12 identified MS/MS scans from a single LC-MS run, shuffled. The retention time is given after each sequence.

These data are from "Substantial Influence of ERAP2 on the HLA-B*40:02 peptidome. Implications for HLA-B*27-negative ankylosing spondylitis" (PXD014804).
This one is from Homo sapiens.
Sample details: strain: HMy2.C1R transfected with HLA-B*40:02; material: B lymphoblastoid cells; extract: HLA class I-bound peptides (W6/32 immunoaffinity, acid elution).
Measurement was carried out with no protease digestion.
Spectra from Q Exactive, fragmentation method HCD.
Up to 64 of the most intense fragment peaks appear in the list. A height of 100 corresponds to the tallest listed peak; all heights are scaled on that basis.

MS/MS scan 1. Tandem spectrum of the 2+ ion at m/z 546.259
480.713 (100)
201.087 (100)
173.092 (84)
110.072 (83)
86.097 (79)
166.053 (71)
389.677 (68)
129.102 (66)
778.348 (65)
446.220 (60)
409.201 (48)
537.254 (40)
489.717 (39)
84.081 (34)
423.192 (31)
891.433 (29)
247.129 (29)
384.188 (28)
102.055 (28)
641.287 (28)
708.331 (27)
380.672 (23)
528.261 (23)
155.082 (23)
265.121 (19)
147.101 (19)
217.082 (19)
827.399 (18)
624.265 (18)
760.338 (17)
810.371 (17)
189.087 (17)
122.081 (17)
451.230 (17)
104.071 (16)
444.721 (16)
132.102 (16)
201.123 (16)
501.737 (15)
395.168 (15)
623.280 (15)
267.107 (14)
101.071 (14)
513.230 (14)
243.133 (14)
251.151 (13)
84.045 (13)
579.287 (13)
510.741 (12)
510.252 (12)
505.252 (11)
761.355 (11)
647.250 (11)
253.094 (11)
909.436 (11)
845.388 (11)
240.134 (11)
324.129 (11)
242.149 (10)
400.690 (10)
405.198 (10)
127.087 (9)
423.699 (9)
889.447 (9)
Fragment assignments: y1 (132.102) | y2 (247.129) | y3 (384.188) | y4 (513.230) | y5 (641.287) | y6 (778.348) | y6²⁺ (389.677) | y7 (891.433) | y7²⁺ (446.220) | y8²⁺ (510.741) | b2 (201.087) | b4 (451.230) | b5 (579.287) | b6 (708.331) | b7 (845.388) | b8²⁺ (480.713) | y5-H2O (623.280) | y5-NH3 (624.265) | y6-H2O (760.338) | y6-H2O²⁺ (380.672) | y8-H2O²⁺ (501.737) | a2 (173.092) | parent-H2O²⁺ (537.254) | EL internal (243.133) | LH internal (251.151) | HD internal (253.094) | EH internal (267.107) | HQE internal (395.168) | immonium E-H2O (84.045) | immonium L/I (86.097) | immonium Q (101.071) | immonium E (102.055) | immonium H (110.072)
Assignment: AELHQEHDL
Assignment confidence: 0.99
RT (min): 29.8

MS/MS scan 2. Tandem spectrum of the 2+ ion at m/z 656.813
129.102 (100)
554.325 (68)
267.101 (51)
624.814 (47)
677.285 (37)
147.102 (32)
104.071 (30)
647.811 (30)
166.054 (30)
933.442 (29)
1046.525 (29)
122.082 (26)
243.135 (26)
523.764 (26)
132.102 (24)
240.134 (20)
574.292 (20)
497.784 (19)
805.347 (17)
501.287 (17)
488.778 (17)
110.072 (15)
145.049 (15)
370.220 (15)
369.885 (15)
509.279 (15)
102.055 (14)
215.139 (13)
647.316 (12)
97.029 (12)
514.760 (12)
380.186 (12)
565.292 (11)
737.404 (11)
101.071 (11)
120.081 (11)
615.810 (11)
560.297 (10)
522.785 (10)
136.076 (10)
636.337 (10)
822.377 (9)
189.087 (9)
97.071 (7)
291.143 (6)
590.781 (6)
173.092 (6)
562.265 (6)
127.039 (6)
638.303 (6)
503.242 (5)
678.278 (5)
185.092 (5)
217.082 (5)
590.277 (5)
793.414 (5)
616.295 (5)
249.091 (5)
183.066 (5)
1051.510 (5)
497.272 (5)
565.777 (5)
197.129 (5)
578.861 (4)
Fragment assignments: y1 (166.054) | y2 (267.101) | y3 (380.186) | y5 (636.337) | b4 (562.265) | b5 (677.285) | b6 (805.347) | b7 (933.442) | b8 (1046.525) | b8²⁺ (523.764) | b9²⁺ (574.292) | y2-H2O (249.091) | b8-H2O²⁺ (514.760) | b9-H2O²⁺ (565.292) | b9-NH3²⁺ (565.777) | parent-CH4SO²⁺ (624.814) | parent-H2O²⁺ (647.811) | immonium Q (101.071) | immonium E (102.055) | immonium F (120.081)
Assignment: REFEDQKLTM[Oxidation]
Assignment confidence: 0.99
RT (min): 37.5

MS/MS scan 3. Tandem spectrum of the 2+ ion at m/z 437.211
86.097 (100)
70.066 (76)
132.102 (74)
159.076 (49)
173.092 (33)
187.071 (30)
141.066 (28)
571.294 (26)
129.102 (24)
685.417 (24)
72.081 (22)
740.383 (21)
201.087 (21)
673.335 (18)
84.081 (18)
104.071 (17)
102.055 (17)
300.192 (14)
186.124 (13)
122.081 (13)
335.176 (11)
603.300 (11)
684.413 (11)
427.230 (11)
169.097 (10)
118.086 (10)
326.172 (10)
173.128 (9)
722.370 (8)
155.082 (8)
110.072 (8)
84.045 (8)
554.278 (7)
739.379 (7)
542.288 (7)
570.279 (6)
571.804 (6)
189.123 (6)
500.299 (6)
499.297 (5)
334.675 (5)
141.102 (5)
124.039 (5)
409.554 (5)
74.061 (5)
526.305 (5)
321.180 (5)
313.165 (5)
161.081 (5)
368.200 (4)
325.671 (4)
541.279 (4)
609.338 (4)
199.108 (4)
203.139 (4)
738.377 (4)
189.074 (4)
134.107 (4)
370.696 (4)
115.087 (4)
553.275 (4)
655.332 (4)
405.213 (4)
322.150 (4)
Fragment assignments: y1 (132.102) | y2 (189.123) | y4 (427.230) | y6 (673.335) | b2 (201.087) | y6-CH4SO (609.338) | y7-CH4SO (738.377) | a2 (173.092) | parent-CH4SO²⁺ (405.213) | immonium V (72.081) | immonium T (74.061) | immonium E-H2O (84.045) | immonium L/I (86.097) | immonium E (102.055) | immonium H (110.072)
Assignment: AEM[Oxidation]VHTGL
Assignment confidence: 0.99
RT (min): 35.0

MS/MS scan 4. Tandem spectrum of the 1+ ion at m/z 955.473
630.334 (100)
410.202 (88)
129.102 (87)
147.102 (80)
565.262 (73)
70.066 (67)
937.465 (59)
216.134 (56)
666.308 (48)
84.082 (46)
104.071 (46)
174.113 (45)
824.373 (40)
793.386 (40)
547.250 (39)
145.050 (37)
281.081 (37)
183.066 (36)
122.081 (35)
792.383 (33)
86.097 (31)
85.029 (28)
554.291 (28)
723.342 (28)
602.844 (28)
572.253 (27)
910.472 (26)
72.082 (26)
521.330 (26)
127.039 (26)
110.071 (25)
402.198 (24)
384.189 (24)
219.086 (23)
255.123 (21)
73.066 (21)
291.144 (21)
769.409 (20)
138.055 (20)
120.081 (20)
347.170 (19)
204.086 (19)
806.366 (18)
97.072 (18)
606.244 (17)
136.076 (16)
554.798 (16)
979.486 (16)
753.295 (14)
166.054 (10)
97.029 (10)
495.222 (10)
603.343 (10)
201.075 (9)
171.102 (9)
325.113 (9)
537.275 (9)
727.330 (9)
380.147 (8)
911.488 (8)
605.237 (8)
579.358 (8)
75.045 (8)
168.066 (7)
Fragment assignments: y7 (769.409) | b4 (402.198) | b5 (565.262) | b6 (666.308) | b8 (824.373) | b4-H2O (384.189) | b5-H2O (547.250) | b8-H2O (806.366) | parent-H2O (937.465) | immonium K-NH3 (84.082) | immonium L/I (86.097) | immonium Y (136.076)
Assignment: GESKYTGTL
Assignment confidence: 0.99
RT (min): 38.9

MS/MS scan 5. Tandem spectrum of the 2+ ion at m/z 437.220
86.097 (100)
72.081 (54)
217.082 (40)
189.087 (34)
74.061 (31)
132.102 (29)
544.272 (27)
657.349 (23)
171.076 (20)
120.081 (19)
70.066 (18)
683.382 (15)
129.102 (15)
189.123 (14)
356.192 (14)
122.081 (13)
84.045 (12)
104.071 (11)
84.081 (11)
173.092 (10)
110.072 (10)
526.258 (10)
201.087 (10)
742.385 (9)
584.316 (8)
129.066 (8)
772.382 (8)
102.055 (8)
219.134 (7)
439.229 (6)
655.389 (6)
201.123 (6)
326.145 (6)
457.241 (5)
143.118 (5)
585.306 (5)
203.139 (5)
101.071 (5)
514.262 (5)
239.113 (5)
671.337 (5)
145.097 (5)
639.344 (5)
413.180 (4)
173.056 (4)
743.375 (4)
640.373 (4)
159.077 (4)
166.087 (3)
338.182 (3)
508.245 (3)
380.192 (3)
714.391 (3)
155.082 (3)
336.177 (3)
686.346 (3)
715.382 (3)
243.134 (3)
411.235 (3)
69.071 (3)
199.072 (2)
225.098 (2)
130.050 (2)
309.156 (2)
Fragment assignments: y1 (132.102) | y2 (219.134) | y3 (356.192) | y4 (457.241) | y5 (544.272) | y7 (772.382) | b2 (217.082) | y2-H2O (201.123) | y3-H2O (338.182) | y4-H2O (439.229) | y5-H2O (526.258) | y6-H2O (639.344) | b2-H2O (199.072) | a1 (74.061) | a2 (189.087) | HS internal (225.098) | TH internal (239.113) | STH internal (326.145) | STHS internal (413.180) | immonium L/I (86.097) | immonium H (110.072)
Assignment: TDISTHSL
Assignment confidence: 0.99
RT (min): 42.9

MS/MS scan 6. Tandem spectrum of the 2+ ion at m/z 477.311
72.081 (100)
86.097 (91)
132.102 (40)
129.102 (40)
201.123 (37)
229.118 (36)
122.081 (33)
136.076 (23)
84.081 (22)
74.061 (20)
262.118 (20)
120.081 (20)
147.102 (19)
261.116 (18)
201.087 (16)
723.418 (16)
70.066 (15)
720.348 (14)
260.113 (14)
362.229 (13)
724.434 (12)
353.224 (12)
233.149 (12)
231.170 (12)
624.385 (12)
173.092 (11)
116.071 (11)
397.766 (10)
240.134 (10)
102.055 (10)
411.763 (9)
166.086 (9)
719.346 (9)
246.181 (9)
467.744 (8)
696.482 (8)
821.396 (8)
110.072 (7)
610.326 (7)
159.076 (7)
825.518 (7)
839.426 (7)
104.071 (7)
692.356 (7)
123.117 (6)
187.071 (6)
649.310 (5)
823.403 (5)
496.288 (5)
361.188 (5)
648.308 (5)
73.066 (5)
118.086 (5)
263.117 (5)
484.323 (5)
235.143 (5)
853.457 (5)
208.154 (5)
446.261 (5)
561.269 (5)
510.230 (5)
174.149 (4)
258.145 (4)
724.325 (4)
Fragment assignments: y1 (132.102) | y2 (231.170) | y4 (484.323) | y6 (696.482) | y7 (825.518) | b2 (258.145) | b6²⁺ (362.229) | b7²⁺ (411.763) | b2-H2O (240.134) | immonium P (70.066) | immonium V (72.081) | immonium K-NH3 (84.081) | immonium L/I (86.097) | immonium E (102.055)
Assignment: KELVPRVL
Assignment confidence: 0.95
RT (min): 53.9

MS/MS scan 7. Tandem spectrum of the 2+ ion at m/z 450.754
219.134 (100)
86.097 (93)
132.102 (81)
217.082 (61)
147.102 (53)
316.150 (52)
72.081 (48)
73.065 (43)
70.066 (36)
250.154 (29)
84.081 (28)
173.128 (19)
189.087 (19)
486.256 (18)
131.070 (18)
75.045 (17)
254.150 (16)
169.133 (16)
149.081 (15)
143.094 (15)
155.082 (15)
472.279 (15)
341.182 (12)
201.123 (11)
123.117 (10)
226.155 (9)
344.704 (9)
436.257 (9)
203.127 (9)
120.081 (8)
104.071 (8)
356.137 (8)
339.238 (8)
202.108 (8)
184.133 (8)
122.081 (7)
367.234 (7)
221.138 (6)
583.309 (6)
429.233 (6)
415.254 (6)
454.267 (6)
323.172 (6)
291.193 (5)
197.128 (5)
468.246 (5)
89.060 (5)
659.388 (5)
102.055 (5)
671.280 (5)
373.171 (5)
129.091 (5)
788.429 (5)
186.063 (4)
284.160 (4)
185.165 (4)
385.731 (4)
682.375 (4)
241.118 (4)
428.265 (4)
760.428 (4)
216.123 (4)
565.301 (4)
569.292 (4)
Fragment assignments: y1 (132.102) | y2 (219.134) | y4 (415.254) | y5 (472.279) | b2 (217.082) | b3 (316.150) | b4 (429.233) | b5 (486.256) | b6 (583.309) | b7 (682.375) | y2-H2O (201.123) | y5-H2O (454.267) | b5-H2O (468.246) | b6-H2O (565.301) | a2 (189.087) | GP internal (155.082) | PV-CO internal (169.133) | PV internal (197.128) | GPV internal (254.150) | PVS internal (284.160) | GPVS internal (341.182) | VIGP internal (367.234) | immonium P (70.066) | immonium V (72.081) | immonium L/I (86.097) | immonium E (102.055)
Assignment: SEVIGPVSL
Assignment confidence: 0.99
RT (min): 82.1

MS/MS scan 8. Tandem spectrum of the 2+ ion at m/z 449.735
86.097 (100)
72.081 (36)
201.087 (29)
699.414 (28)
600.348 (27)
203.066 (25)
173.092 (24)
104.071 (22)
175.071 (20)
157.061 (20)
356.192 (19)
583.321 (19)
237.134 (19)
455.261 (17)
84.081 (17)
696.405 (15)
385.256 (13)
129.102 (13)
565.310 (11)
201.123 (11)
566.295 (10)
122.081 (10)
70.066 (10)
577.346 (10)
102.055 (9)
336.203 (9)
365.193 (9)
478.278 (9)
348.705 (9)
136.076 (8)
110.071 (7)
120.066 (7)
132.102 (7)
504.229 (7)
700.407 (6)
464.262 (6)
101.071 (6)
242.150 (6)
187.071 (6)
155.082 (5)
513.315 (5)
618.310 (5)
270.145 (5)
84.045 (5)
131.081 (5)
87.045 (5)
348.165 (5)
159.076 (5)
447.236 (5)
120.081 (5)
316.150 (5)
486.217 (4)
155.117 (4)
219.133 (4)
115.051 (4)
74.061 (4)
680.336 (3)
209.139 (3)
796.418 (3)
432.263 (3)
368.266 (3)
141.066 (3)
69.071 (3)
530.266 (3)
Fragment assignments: y1 (120.066) | y2 (219.133) | y3 (356.192) | y4 (455.261) | y5 (583.321) | y6 (696.405) | y6²⁺ (348.705) | b2 (203.066) | b3 (316.150) | b6 (680.336) | y1-H2O (102.055) | y2-H2O (201.123) | y5-H2O (565.310) | y5-NH3 (566.295) | a2 (175.071) | VH-CO internal (209.139) | VH internal (237.134) | IQ internal (242.150) | VHV internal (336.203) | QVH internal (365.193) | QVHV internal (464.262) | IQVH internal (478.278) | immonium V (72.081) | immonium T (74.061) | immonium Q-NH3 (84.045) | immonium L/I (86.097) | immonium Q (101.071) | immonium H (110.071)
Assignment: SDIQVHVT
Assignment confidence: 0.99
Probably mixed in: AEVSQPRL, charge 2, m/z 450.25; its peaks: y1 (132.102) | b2 (201.087) | y3 (385.256) | y4 (513.315) | y5 (600.348) | y6 (699.414)
RT (min): 41.6

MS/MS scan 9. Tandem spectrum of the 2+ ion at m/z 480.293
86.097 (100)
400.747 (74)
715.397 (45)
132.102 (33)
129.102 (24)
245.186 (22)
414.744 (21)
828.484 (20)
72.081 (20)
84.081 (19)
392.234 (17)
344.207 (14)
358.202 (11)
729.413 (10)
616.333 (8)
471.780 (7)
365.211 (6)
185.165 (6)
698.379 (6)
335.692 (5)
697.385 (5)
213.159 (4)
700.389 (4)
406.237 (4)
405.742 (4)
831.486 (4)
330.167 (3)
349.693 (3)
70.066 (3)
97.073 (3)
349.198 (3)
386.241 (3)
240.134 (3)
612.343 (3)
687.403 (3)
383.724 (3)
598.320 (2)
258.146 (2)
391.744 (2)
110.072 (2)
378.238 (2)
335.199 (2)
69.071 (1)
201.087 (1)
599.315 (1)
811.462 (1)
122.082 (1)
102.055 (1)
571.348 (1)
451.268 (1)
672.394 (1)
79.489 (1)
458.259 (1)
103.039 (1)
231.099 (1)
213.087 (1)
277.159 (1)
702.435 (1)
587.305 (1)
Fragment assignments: y1 (132.102) | y2 (245.186) | y6 (702.435) | y7 (831.486) | b2 (258.146) | b3 (386.241) | b5 (616.333) | b6 (715.397) | b6²⁺ (358.202) | b7 (828.484) | b7²⁺ (414.744) | b2-H2O (240.134) | b5-H2O (598.320) | b6-H2O (697.385) | b6-NH3 (698.379) | b6-H2O²⁺ (349.198) | b6-NH3²⁺ (349.693) | b7-NH3 (811.462) | b7-H2O²⁺ (405.742) | b7-NH3²⁺ (406.237) | a6 (687.403) | parent-NH3²⁺ (471.780) | VI-CO internal (185.165) | TE-H2O internal (213.087) | VI internal (213.159) | TE internal (231.099) | TEV internal (330.167) | KTEV internal (458.259) | immonium V (72.081) | immonium K-NH3 (84.081) | immonium L/I (86.097) | immonium E (102.055)
Assignment: KEKTEVIL
Assignment confidence: 0.95
RT (min): 39.4

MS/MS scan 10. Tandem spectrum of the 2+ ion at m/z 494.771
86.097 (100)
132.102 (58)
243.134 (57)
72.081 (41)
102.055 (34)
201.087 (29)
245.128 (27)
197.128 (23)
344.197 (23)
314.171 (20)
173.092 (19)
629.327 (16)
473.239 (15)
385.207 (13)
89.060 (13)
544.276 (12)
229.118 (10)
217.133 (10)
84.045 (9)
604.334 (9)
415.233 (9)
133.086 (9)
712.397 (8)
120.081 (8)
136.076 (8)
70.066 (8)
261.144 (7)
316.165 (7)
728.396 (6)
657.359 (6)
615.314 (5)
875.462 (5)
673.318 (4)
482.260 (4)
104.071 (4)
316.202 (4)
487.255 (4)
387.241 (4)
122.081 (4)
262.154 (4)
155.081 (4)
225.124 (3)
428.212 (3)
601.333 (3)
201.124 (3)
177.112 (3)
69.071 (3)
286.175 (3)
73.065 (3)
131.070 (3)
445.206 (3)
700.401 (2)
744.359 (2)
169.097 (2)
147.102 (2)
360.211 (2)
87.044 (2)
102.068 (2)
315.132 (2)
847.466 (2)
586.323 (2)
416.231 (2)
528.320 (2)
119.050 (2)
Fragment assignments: y1 (132.102) | y2 (261.144) | y3 (360.211) | y5 (604.334) | b2 (201.087) | b3 (314.171) | b4 (385.207) | b5 (482.260) | b6 (629.327) | b7 (728.396) | y2-H2O (243.134) | y5-H2O (586.323) | y6-H2O (657.359) | a2 (173.092) | a3 (286.175) | a6 (601.333) | a7 (700.401) | AP internal (169.097) | VE-CO internal (201.124) | PF-CO internal (217.133) | VE internal (229.118) | PF internal (245.128) | APF internal (316.165) | PFV internal (344.197) | APFV internal (415.233) | PFVE internal (473.239) | immonium P (70.066) | immonium V (72.081) | immonium E-H2O (84.045) | immonium L/I (86.097) | immonium E (102.055) | immonium F (120.081)
Assignment: AEIAPFVEI
Assignment confidence: 0.99
RT (min): 98.8

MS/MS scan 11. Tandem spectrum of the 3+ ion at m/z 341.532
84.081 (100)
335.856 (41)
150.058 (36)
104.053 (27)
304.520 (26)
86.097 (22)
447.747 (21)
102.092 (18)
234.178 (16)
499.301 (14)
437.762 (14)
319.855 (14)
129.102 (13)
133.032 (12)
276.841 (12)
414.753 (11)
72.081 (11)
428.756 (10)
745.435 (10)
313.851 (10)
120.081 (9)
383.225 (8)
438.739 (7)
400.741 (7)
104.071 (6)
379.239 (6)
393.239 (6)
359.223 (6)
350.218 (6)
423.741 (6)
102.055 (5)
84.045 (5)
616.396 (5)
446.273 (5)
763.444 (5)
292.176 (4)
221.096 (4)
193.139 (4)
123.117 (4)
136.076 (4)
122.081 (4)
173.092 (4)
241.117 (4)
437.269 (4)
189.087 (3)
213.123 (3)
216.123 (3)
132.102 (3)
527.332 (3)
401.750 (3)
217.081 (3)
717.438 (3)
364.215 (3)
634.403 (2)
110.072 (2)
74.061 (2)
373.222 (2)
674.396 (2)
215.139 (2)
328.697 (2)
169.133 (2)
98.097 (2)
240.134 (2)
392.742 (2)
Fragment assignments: y1 (150.058) | y2 (221.096) | y6²⁺ (383.225) | y7²⁺ (447.747) | b4 (527.332) | b6²⁺ (401.750) | b7²⁺ (437.269) | y7-H2O²⁺ (438.739) | b2-H2O (240.134) | b2-NH3 (241.117) | b6-H2O²⁺ (392.742) | b6-NH3²⁺ (393.239) | b7-NH3²⁺ (428.756) | parent-NH3³⁺ (335.856) | immonium E-H2O (84.045) | immonium K-NH3 (84.081) | immonium L/I (86.097) | immonium E (102.055) | immonium M (104.053) | immonium F (120.081)
Assignment: KEIRKFAM
Assignment confidence: 0.99
RT (min): 33.2

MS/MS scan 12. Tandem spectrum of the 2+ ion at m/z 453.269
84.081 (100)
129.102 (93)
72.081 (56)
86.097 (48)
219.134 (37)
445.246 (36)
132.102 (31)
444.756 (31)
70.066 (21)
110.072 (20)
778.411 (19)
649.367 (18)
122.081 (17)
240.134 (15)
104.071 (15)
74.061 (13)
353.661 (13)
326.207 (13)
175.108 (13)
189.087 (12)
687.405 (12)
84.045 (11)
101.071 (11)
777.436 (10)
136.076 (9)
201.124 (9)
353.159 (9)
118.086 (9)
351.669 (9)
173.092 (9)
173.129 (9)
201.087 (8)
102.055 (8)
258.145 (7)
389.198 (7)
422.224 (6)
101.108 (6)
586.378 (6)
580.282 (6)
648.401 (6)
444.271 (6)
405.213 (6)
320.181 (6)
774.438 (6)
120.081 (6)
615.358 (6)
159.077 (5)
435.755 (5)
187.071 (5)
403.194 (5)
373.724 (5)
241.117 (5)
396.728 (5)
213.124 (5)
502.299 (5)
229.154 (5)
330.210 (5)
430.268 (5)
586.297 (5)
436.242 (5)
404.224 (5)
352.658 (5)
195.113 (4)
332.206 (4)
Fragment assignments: y1 (132.102) | y2 (219.134) | y3 (320.181) | y7 (777.436) | b2 (258.145) | b6 (687.405) | b7 (774.438) | y2-H2O (201.124) | b2-H2O (240.134) | b2-NH3 (241.117) | a1 (101.108) | parent-NH3²⁺ (444.756) | KTVT internal (430.268) | immonium V (72.081) | immonium T (74.061) | immonium E-H2O (84.045) | immonium K-NH3 (84.081) | immonium L/I (86.097) | immonium E (102.055)
Assignment: KEKTVTSL
Assignment confidence: 0.99
RT (min): 25.8